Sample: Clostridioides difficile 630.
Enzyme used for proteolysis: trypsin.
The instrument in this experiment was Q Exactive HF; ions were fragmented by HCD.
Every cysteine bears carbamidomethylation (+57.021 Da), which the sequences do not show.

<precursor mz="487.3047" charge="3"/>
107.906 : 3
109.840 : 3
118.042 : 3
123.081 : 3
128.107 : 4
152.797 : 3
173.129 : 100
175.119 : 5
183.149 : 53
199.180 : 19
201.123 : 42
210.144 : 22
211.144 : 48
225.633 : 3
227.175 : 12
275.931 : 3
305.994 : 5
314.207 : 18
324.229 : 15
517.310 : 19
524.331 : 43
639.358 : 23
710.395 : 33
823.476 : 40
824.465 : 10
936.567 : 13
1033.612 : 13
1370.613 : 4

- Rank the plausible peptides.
  SIILPLLADHVLR, almost certain

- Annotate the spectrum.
  a2 (173.129) | internal LP-CO (183.149) | internal LP (211.144) | y4 (524.331) | b2 (201.123) | y7 (823.476) | y6 (710.395) | y5 (639.358) | internal II-CO (199.180) | y9++ (517.310) | b3 (314.207) | internal ILP (324.229) | y9 (1033.612) | b9 (936.567) | internal II (227.175) | y1 (175.119)